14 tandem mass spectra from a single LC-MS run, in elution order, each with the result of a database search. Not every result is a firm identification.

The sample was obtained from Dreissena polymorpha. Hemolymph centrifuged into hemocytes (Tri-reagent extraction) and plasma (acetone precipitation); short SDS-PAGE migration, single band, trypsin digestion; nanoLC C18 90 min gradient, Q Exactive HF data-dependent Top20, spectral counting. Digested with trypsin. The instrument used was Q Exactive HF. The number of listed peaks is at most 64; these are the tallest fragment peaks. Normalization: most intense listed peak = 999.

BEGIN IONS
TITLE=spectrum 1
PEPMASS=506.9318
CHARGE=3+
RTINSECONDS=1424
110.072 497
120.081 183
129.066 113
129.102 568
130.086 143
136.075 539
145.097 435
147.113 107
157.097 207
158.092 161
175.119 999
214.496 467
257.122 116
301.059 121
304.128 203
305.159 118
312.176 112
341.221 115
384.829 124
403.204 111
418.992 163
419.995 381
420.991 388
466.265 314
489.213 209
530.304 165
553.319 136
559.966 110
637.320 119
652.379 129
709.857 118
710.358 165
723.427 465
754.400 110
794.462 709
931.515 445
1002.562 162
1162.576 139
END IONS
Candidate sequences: {"VGAQC[+57.0215]AHAAVQLHR at M+1": 0.99}
Calculated monoisotopic mass: 1516.7681 Da
Observed mass: 1517.774 Da (M+1 peak)
Residues whose order the peaks leave open: A3-Q4, Q11-L12
Annotation: {"H immonium": 110.07, "internal GA": 129.07, "a2": 129.10, "b2": 157.10, "y1-NH3": 158.09, "y1": 175.12, "internal GAQ": 257.12, "y2": 312.18, "internal VQL": 341.22, "y8 2+": 466.27, "y4": 553.32, "y11-NH3 2+": 637.32, "y5": 652.38, "y13 2+": 709.86, "y13 2+ 13C": 710.36, "y6": 723.43, "y7": 794.46, "y8": 931.52, "y9": 1002.56, "y10": 1162.58}

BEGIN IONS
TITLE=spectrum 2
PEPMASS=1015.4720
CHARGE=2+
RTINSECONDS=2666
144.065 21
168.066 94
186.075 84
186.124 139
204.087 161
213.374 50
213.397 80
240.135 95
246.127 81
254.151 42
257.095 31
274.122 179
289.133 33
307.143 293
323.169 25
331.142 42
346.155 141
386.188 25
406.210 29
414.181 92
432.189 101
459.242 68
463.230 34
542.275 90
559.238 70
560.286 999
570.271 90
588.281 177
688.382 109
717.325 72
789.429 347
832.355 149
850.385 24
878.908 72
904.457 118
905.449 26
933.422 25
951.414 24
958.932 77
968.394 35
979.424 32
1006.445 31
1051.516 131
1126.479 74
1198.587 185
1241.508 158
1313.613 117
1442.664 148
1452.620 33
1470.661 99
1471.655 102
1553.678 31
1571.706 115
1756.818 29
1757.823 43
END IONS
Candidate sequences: {"LC[+57.0215]GKEEDFFDTKPGVC[+57.0215]K": 0.75, "anything else": 0.25}
Observed mass: 2028.929 Da
Annotation: {"internal GK": 186.12, "a2": 246.13, "internal PGV": 254.15, "b2": 274.12, "y2-H2O": 289.13, "y2": 307.14, "b3": 331.14, "internal C[+57.0215]GK": 346.16, "y3": 406.21, "internal PGVC[+57.0215]": 414.18, "b4": 459.24, "y4": 463.23, "y5": 560.29, "b5-H2O": 570.27, "b5": 588.28, "y6": 688.38, "b6": 717.33, "y7": 789.43, "b7": 832.36, "y15 2+": 878.91, "y8": 904.46, "b16-H2O 2+": 933.42, "y16 2+": 958.93, "b8": 979.42, "y9": 1051.52, "b9": 1126.48, "y10": 1198.59, "b10": 1241.51, "y11": 1313.61, "y12": 1442.66, "b12": 1470.66, "b12 13C": 1471.66, "y13-H2O": 1553.68, "y13": 1571.71, "y15": 1756.82, "y15 13C": 1757.82}

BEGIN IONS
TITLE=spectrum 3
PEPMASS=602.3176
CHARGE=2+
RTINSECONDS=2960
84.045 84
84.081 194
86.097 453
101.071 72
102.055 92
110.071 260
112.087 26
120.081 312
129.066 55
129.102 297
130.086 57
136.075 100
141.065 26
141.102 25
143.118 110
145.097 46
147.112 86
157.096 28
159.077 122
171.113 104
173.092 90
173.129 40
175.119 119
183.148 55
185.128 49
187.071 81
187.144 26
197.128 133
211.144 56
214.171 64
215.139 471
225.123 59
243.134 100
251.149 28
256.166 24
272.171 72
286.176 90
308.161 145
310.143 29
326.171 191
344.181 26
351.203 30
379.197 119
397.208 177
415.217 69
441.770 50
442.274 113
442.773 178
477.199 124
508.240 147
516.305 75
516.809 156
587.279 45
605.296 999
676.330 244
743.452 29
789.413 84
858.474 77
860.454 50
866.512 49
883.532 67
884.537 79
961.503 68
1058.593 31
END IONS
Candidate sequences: {"EITALAPPTM[+31.9898]K": 0.90}
Calculated monoisotopic mass: 1202.6217 Da
Observed mass: 1202.621 Da
Residues whose order the peaks leave open: E1-I2, P8-T9
Annotation: {"E-H2O immonium": 84.05, "K-NH3 immonium": 84.08, "L/I immonium": 86.10, "a1": 102.06, "y1-H2O": 129.10, "y1-NH3": 130.09, "internal TA-CO": 145.10, "y1": 147.11, "internal TA": 173.09, "internal AL": 185.13, "a2": 215.14, "b2-H2O": 225.12, "b2": 243.13, "internal ALA": 256.17, "internal ITA": 286.18, "y2": 310.14, "b3-H2O": 326.17, "b3": 344.18, "b4-H2O": 397.21, "b4": 415.22, "y4": 508.24, "y5-H2O": 587.28, "y5": 605.30, "y6": 676.33, "y7": 789.41, "y8": 860.45, "y9": 961.50}

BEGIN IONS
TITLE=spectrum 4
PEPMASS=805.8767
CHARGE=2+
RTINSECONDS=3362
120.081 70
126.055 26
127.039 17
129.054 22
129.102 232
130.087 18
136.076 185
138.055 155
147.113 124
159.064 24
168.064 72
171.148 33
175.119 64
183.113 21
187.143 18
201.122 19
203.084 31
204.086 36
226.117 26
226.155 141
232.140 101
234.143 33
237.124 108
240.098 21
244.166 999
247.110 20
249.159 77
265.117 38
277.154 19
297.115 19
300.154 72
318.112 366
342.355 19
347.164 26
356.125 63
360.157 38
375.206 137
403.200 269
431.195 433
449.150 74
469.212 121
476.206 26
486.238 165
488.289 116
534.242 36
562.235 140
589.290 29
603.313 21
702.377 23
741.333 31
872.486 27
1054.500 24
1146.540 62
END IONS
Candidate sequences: {"TYAENC[+57.0215]GLIIEN[+0.9840]GR": 0.90}
Calculated monoisotopic mass: 1609.7406 Da
Observed mass: 1609.739 Da
Residues whose order the peaks leave open: T1-Y2, A3-E4, N5-C6, G7-L8
Annotation: {"Y immonium": 136.08, "y1": 175.12, "y2": 232.14, "a2": 237.12, "b2-H2O": 247.11, "b2": 265.12, "y3": 347.16, "y4": 476.21, "y5": 589.29, "y6": 702.38, "y8": 872.49, "y10": 1146.54}

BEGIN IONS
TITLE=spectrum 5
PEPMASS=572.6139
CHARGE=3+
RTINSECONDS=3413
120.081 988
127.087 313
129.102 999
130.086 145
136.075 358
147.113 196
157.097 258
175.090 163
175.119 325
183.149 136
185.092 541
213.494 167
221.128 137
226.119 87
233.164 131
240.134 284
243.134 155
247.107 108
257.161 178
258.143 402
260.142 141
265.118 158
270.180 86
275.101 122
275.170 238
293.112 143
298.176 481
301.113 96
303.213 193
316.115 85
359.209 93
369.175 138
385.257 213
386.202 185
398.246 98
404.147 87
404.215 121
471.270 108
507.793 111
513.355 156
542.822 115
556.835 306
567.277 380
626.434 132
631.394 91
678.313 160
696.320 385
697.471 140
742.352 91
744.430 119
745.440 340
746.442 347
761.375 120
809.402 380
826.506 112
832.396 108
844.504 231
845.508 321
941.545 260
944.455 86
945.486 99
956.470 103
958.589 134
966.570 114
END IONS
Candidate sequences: {"MKVN[+0.9840]GQTFLEYEQK": 0.85, "MKVNGQ[+0.9840]TFLEYEQK": 0.10}
Too few site-determining ions to place the modification firmly.
Calculated monoisotopic mass: 1714.8236 Da
Observed mass: 1714.820 Da
Residues whose order the peaks leave open: M1-K2, N4-T7
Annotation (top candidate): {"F immonium": 120.08, "y1-H2O": 129.10, "y1-NH3": 130.09, "Y immonium": 136.08, "y1": 147.11, "y2-H2O": 257.16, "y2-NH3": 258.14, "b2": 260.14, "y2": 275.17, "internal N[+0.9840]GQ": 301.11, "b3": 359.21, "y3-H2O": 386.20, "y3": 404.22, "y4": 567.28, "y5-H2O": 678.31, "y5": 696.32, "b7-H2O": 742.35, "y6": 809.40, "y7": 956.47}

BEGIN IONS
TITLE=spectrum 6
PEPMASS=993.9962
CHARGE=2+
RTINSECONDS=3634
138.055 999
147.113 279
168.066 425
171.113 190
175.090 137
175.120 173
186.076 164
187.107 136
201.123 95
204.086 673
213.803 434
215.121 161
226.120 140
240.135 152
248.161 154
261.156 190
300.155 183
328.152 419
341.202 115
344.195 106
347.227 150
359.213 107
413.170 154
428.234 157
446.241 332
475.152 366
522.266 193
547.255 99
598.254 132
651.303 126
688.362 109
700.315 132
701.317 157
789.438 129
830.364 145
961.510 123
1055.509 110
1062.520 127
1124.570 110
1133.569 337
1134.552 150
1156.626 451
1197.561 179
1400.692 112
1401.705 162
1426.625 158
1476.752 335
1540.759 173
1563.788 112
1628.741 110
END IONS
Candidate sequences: {"KVMSPFVAM[+15.9949]TNIENFNK at M+1": 0.90}
Calculated monoisotopic mass: 1984.9751 Da
Observed mass: 1985.978 Da (M+1 peak)
Residues whose order the peaks leave open: K1-M3, P5-V7, A8-I12, N14-F15
Annotation: {"y1": 147.11, "y2": 261.16, "b3-H2O": 341.20, "b3": 359.21, "b4-H2O": 428.23, "b4": 446.24, "y4": 522.27, "y5": 651.30, "b7": 789.44, "y9-CH4SO": 1062.52, "y10": 1197.56, "y13-CH4SO": 1476.75, "y13": 1540.76, "y14-CH4SO": 1563.79}

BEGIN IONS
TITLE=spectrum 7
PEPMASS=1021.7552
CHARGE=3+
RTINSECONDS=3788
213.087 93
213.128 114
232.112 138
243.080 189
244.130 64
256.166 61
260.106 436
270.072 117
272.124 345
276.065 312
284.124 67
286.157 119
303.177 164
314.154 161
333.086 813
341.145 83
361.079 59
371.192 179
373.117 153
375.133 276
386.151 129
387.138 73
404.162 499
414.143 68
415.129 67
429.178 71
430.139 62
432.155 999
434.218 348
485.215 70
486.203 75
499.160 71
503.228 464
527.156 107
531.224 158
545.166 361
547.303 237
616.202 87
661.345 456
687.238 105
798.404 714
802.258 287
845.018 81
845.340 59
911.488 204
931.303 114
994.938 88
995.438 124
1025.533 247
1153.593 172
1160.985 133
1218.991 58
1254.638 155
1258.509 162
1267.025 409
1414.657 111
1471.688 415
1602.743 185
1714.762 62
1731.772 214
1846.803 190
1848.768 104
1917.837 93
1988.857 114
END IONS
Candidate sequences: no reliable match
Observed mass: 3062.244 Da

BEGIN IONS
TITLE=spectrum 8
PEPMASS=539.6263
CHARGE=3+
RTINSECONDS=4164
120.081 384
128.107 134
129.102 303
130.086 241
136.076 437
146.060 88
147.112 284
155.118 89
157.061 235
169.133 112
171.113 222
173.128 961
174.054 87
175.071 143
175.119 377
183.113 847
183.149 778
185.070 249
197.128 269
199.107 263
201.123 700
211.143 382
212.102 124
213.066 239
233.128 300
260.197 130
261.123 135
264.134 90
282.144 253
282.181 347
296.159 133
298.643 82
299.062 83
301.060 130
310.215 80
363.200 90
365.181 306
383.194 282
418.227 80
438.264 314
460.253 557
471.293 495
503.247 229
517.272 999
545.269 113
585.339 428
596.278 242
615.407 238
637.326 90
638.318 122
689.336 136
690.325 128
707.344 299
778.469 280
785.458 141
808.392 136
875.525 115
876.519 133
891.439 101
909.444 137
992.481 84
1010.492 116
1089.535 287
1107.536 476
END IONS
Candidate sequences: {"VTVPLPTTTW[+3.9949]GPSTR": 0.90}
Calculated monoisotopic mass: 1615.8570 Da
Observed mass: 1615.857 Da
Residues whose order the peaks leave open: V1-T2, V3-L5, S13-T14
Annotation: {"internal VP-CO": 169.13, "internal PT-CO": 171.11, "a2": 173.13, "y1": 175.12, "b2-H2O": 183.11, "internal PL-CO": 183.15, "internal VP": 197.13, "internal PT": 199.11, "b2": 201.12, "internal PL": 211.14, "b3-H2O": 282.18, "internal VPL": 310.22, "y3": 363.20, "y4": 460.25, "y5": 517.27, "y10-H2O 2+": 545.27, "y6-H2O": 689.34, "y6-NH3": 690.33, "y6": 707.34, "y7": 808.39, "y8-H2O": 891.44, "y8": 909.44, "y9-H2O": 992.48, "y9": 1010.49, "y10-H2O": 1089.54, "y10": 1107.54}

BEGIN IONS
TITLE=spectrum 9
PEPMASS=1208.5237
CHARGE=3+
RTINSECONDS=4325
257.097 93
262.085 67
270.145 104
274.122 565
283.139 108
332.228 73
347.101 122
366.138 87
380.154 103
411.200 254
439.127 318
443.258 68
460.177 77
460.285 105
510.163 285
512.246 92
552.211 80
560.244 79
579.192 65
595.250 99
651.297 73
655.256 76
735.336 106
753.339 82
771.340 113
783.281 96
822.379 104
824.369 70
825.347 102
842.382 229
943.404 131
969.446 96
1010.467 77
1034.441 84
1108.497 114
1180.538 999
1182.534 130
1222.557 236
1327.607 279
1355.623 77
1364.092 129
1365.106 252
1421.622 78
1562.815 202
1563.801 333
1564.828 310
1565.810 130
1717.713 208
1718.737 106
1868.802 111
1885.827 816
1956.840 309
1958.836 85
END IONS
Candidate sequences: {"LC[+57.0215]YDAC[+57.0215]IPNAQTC[+57.0215]VAPATC[+57.0215]EFPNFSC[+57.0215]DQGKK at M+1": 0.99}
Calculated monoisotopic mass: 3621.5455 Da
Observed mass: 3622.549 Da (M+1 peak)
Residues whose order the peaks leave open: L1-C2, Y3-D4, A5-C6, P8-T12, C13-V14, P16-A17, T18-E20, P22-N23, C26-D27, G29-K31
Annotation: {"internal TC[+57.0215]": 262.09, "internal PAT": 270.15, "b2": 274.12, "internal PNA": 283.14, "y3": 332.23, "internal DAC[+57.0215]": 347.10, "internal PNAQ": 411.20, "internal C[+57.0215]YD": 439.13, "y4-NH3": 443.26, "y4": 460.29, "internal C[+57.0215]YDA": 510.16, "internal PNAQT": 512.25, "b4": 552.21, "y6": 735.34, "b6": 783.28, "y7": 822.38, "y16 2+": 943.40, "y8": 969.45, "y19 2+": 1108.50, "y10": 1180.54, "y11": 1327.61, "y24 2+": 1364.09, "y14": 1717.71, "y16-NH3": 1868.80, "y16": 1885.83, "y17": 1956.84}

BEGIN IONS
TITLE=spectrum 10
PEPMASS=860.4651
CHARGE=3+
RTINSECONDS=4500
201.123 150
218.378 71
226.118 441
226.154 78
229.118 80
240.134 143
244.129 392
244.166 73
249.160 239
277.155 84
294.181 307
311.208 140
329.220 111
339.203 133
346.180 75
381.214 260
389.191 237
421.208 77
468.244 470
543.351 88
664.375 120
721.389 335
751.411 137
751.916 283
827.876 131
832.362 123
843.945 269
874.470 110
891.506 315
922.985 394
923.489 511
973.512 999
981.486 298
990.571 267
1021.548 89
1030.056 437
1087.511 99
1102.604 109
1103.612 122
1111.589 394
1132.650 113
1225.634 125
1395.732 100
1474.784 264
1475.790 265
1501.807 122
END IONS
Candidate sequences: {"VGSLYLTSAGQPRPVSMLGPVSSFK at M+1": 0.99}
Calculated monoisotopic mass: 2577.3625 Da
Observed mass: 2578.373 Da (M+1 peak)
Residues whose order the peaks leave open: V1-S3, S8-A9, G10-Q11, P12-L18, P20-V21, F24-K25
Annotation: {"internal SL": 201.12, "b3-H2O": 226.12, "b3": 244.13, "y2-NH3": 277.16, "y2": 294.18, "b4-H2O": 339.20, "y3": 381.21, "internal GSLY": 421.21, "y4": 468.24, "y6": 664.38, "y7": 721.39, "y14 2+": 751.41, "y14 2+ 13C": 751.92, "y16 2+": 843.95, "b9-H2O": 874.47, "y18 2+": 922.99, "y18 2+ 13C": 923.49, "y19 2+": 973.51, "y20-NH3 2+": 1021.55, "y20 2+": 1030.06, "y21 2+": 1111.59, "y14": 1501.81}

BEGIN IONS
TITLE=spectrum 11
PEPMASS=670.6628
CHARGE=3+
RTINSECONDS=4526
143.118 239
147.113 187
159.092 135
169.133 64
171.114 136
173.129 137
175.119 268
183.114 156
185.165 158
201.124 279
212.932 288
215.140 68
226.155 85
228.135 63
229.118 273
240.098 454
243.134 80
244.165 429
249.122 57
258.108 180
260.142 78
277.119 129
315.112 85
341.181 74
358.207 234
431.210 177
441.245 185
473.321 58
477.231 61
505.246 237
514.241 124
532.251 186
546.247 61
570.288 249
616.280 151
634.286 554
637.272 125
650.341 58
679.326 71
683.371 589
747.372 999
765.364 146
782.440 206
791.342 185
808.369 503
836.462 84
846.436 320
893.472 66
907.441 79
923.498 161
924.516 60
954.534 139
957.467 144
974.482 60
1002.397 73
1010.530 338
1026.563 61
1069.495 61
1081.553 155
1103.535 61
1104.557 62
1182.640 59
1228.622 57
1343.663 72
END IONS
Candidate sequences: {"[+43.0058]-KC[+57.0215]VTFEVEQVIEM[+15.9949]NPK": 0.65, "K[+43.0058]C[+57.0215]VTFEVEQVIEM[+15.9949]NPK": 0.25}
Too few site-determining ions to place the modification firmly.
Observed mass: 2008.967 Da
Annotation (top candidate): {"y1": 147.11, "internal VT-CO": 173.13, "internal VT-H2O": 183.11, "internal VT": 201.12, "internal IE-CO": 215.14, "y2-H2O": 226.16, "internal QV": 228.14, "internal EV": 229.12, "internal EQ-H2O": 240.10, "internal IE": 243.13, "y2": 244.17, "internal TF": 249.12, "internal EQ": 258.11, "internal FE": 277.12, "b2-NH3": 315.11, "y3-NH3": 341.18, "y3": 358.21, "b3": 431.21, "y4-CH4SO": 441.25, "internal VTFE": 477.23, "y4": 505.25, "b4-H2O": 514.24, "b4": 532.25, "y5-CH4SO": 570.29, "y5-H2O": 616.28, "y5": 634.29, "b5": 679.33, "y6-CH4SO": 683.37, "y6": 747.37, "y7-CH4SO": 782.44, "b6-NH3": 791.34, "b6": 808.37, "y7": 846.44, "b7": 907.44, "y8-NH3": 957.47, "y8": 974.48, "y9": 1103.54}

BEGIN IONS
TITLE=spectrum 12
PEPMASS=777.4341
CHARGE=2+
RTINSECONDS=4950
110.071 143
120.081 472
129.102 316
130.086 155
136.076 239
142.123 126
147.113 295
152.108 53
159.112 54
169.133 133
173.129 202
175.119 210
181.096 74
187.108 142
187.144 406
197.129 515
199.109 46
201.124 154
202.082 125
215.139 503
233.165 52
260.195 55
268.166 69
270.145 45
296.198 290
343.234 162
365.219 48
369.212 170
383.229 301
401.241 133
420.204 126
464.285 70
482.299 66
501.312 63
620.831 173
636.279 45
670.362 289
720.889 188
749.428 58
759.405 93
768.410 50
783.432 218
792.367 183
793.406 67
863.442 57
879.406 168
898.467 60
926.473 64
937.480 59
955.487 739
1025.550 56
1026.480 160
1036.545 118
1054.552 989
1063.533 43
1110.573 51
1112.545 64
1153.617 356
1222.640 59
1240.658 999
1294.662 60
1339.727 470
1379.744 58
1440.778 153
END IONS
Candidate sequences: {"ITVSVVGDLFGPSLK with a sodium ion in place of a proton (+21.982 Da); the site is not settled": 0.90}
Observed mass: 1552.854 Da
Annotation: {"F immonium": 120.08, "y1-H2O": 129.10, "y1-NH3": 130.09, "y1": 147.11, "internal VS-CO": 159.11, "internal TV-CO": 173.13, "internal VS": 187.11, "a2": 187.14, "b2-H2O": 197.13, "internal TV": 201.12, "b2": 215.14, "y2": 260.20, "b3-H2O": 296.20, "b4-H2O": 383.23, "b4": 401.24, "b5-H2O": 482.30, "y5": 501.31, "y12 2+": 620.83, "y13 2+": 670.36, "y14 2+": 720.89, "b8": 793.41, "y8": 898.47, "y9-H2O": 937.48, "y9": 955.49, "y10-H2O": 1036.55, "y10": 1054.55, "b11": 1110.57, "y11": 1153.62, "y12-H2O": 1222.64, "y12": 1240.66, "b13": 1294.66, "y13": 1339.73, "y14": 1440.78}

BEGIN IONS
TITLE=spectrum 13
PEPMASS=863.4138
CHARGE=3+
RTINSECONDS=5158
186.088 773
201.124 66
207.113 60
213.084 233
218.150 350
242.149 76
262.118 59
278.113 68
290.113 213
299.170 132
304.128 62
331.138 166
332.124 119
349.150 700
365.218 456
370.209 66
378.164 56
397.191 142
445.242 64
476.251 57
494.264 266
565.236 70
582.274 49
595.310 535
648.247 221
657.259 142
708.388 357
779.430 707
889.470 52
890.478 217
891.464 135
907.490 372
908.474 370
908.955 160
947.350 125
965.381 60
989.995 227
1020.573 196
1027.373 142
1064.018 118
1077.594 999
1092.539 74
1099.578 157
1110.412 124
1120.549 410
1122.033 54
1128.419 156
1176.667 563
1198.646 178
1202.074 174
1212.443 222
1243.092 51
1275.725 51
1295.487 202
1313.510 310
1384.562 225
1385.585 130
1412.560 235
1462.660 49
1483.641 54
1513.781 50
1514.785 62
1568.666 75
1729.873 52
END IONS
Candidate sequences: {"NAYGGFYSSQDTVVGLQALTEFAK plus a sodium ion in place of a proton (+21.982 Da), site not determined": 0.90}
Observed mass: 2587.220 Da
Annotation: {"b2": 186.09, "y2-NH3": 201.12, "y2": 218.15, "internal LQ": 242.15, "internal GGF": 262.12, "internal YGG": 278.11, "internal GLQ": 299.17, "b3-H2O": 331.14, "b3-NH3": 332.12, "b3": 349.15, "y3": 365.22, "internal GLQA": 370.21, "internal TEF": 378.16, "y8-H2O 2+": 445.24, "y4-H2O": 476.25, "y4": 494.26, "y5": 595.31, "y6": 708.39, "y7": 779.43, "y8-H2O": 889.47, "y8-NH3": 890.48, "y8": 907.49, "y17 2+": 908.47, "y18 2+": 990.00, "y9": 1020.57, "y10": 1077.59, "y21 2+": 1120.55, "y11": 1176.67, "y22 2+": 1202.07, "b11": 1212.44, "y12": 1275.73, "b12-H2O": 1295.49, "b12": 1313.51, "b13": 1412.56, "y14": 1513.78, "y14 13C": 1514.79, "b15": 1568.67}

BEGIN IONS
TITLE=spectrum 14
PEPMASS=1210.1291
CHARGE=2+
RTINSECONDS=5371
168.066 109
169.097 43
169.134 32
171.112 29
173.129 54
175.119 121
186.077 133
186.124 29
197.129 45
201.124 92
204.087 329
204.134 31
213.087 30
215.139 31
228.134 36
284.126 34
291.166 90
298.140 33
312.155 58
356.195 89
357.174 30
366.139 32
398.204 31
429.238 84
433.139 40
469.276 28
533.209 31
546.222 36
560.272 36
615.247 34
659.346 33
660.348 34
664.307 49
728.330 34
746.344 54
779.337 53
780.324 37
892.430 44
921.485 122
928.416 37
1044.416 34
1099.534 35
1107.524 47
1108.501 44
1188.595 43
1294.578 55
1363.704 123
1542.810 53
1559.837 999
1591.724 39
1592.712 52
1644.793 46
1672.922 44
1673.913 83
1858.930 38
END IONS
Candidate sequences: {"SLIDMGEIPVSNQIGYNLLWR at M+1": 0.90}
Calculated monoisotopic mass: 2417.2413 Da
Observed mass: 2418.244 Da (M+1 peak)
Residues whose order the peaks leave open: S1-L2, I3-D4, G6-E7, P9-V10, S11-I14, G15-W20
Annotation: {"internal PV-CO": 169.13, "internal IG": 171.11, "a2": 173.13, "y1": 175.12, "internal PV": 197.13, "b2": 201.12, "internal NL": 228.13, "internal NQI": 356.20, "internal PVSN": 398.20, "b4": 429.24, "internal DMGE": 433.14, "b5": 560.27, "b7-H2O": 728.33, "b7": 746.34, "y7": 921.49, "y11": 1363.70, "y13-NH3": 1542.81, "y13": 1559.84, "y14": 1672.92, "y14 13C": 1673.91}